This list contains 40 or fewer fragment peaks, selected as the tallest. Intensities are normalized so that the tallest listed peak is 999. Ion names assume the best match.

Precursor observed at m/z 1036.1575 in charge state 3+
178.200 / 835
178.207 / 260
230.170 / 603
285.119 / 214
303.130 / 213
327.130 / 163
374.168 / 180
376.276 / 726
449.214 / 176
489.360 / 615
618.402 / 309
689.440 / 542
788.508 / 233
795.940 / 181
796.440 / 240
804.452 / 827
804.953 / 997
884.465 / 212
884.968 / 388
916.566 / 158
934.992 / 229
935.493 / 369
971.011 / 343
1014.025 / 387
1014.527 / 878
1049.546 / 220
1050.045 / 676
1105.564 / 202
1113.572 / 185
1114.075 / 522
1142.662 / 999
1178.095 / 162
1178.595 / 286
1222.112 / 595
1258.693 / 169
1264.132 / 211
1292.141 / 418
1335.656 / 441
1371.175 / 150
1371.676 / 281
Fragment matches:
376.276 → y1
489.360 → y2
618.402 → y3
689.440 → y4
788.508 → y5
916.566 → y6
1142.662 → y8
804.452 → y12²⁺
884.465 → y13²⁺
934.992 → y14²⁺
1014.025 → y16²⁺
1049.546 → y17²⁺
1113.572 → y18²⁺
1178.095 → y19²⁺
303.130 → b3
374.168 → b4
795.940 → y12-NH3²⁺
285.119 → b3-H2O
230.170 → cleaved tag
796.440 → y12-NH3²⁺ iso1
804.953 → y12²⁺ iso1
884.968 → y13²⁺ iso1
935.493 → y14²⁺ iso1
1014.527 → y16²⁺ iso1
1178.595 → y19²⁺ iso1
Rank 1: SSQASGM[+15.9949]SEQASATC[+57.0215]PPRDPEQVAELK[+229.1629] - firm, 99%
Mods: oxidation on M7, carbamidomethylation on C15 and a TMT 6/10/11-plex tag on K27
Molecular formula: C123[13C]4H209N36[15N]O49S2
Mass error: -1.3 ppm
Share of listed intensity explained: 66%
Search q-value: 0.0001
Protein: General vesicular transport factor p115 (Uso1, Q9Z1Z0)
Protein positions: 765-791
Precursor neutral mass: 3105.451 Da

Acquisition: organism=Mus musculus. Liver lysed in 8 M urea/TEAB, digested with LysC and trypsin, TMT 10-plex labelled, basic pH reverse-phase fractionation into 24 fractions, each run 2 h on Easy nLC 1200 with Orbitrap Fusion Lumos, HCD MS2. Recorded for this sample: run type: fraction series; material: liver; genotype: Hlcs floxed; time: 24 h fasted; tmt mix: eGFP-injected control and iCre-injected Hlcs liver knockout; fraction: 1. Cleavage enzyme: trypsin. Note that the data were acquired on Orbitrap Fusion Lumos with HCD fragmentation.